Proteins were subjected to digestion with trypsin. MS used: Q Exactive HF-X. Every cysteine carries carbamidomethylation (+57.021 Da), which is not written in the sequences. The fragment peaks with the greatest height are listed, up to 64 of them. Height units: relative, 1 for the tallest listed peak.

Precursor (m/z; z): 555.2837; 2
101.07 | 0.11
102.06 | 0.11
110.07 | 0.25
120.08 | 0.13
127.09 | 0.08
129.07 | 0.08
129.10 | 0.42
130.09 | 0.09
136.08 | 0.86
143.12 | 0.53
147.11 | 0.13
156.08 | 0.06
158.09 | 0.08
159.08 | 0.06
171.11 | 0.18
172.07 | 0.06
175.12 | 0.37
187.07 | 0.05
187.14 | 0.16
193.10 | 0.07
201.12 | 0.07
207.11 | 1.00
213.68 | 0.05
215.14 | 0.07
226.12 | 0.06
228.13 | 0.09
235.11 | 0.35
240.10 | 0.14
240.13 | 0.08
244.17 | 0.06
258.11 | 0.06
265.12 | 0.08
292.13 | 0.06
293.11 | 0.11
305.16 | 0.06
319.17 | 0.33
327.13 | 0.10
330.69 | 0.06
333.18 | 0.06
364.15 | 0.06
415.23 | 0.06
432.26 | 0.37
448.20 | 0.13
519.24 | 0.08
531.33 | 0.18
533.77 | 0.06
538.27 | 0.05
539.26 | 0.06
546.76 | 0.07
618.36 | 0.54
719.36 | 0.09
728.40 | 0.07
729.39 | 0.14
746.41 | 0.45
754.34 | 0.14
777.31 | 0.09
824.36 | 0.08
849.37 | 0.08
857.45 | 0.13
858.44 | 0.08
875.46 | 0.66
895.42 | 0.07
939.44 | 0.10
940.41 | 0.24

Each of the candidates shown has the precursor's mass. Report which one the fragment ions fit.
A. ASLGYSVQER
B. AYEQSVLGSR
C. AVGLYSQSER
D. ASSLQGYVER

AYEQSVLGSR, labeled B. A count of matched b and y ions gives 2 for A, 9 for B, 5 for C and 2 for D.

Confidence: confident
Annotated peaks:
207.11 a2
136.08 Imm-Y
875.46 y8
618.36 y6
143.12 internal-LG-CO
746.41 y7
175.12 y1
432.26 y4
235.11 b2
319.17 y3
171.11 internal-LG
531.33 y5
240.10 internal-EQ-H2O
729.39 y7-NH3
857.45 y8-H2O
102.06 Imm-E
101.07 Imm-Q
293.11 internal-YE
158.09 y1-NH3
265.12 internal-YE-CO
728.40 y7-H2O
415.23 y4-NH3
258.11 internal-EQ
364.15 b3